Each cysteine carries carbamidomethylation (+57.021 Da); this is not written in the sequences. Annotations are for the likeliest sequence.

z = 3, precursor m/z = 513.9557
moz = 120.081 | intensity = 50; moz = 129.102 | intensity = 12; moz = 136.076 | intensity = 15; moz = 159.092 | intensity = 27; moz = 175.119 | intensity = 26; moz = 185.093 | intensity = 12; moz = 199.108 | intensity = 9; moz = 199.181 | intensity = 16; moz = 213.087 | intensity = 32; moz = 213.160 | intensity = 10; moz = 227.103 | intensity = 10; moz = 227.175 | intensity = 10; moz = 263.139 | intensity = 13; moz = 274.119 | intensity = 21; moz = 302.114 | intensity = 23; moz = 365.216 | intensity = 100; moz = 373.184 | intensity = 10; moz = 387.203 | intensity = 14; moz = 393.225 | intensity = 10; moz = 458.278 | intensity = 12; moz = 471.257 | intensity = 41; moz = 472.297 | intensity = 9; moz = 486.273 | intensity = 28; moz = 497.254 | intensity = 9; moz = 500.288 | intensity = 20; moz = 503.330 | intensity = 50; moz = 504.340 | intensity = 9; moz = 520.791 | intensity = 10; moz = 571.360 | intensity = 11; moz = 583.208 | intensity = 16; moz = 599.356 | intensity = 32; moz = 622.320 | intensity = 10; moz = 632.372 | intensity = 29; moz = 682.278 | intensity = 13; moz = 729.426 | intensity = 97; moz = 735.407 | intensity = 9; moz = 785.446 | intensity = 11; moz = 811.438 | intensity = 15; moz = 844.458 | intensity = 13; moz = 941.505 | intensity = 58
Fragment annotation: 175.119 y1, 503.330 y4, 632.372 y5, 729.426 y6, 365.216 y6^2+, 844.458 y7, 941.505 y8, 471.257 y8^2+, 520.791 y9^2+, 227.175 b2, 500.288 b5, 599.356 b6, 811.438 b8, 199.181 a2, 571.360 a6, 185.093 internal PD-28, 199.108 internal PE-28, 213.087 internal PD, 227.103 internal PE, 274.119 internal S(-h2o)GF, 373.184 internal S(-h2o)GFV, 387.203 internal LS(-h2o)GF, 120.081 immonium F
Best hit: ILS(-h2o)GFVPDPESLKR
Assignment confidence: 85%
Alternative assignments: anything else, probability 15%
Formula: C71H114N18O20
Mass error: -0.3 ppm
Share of listed intensity explained: 74%
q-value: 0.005
Precursor neutral mass: 1538.845 Da
Stretches of unproven order: S3-F5, S11-K13

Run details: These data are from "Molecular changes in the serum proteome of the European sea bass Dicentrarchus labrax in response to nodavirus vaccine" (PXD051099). The sample analysed here came from Dicentrarchus labrax. The study characterises the serum proteome of European sea bass by shotgun proteomics and compares serum from fish vaccinated against red-spotted grouper nervous necrosis nodavirus (RGNNV) with serum from unvaccinated fish. Experimental condition: material: blood serum. The peptides come from proteins digested with trypsin. The instrument used was Orbitrap Exploris 480.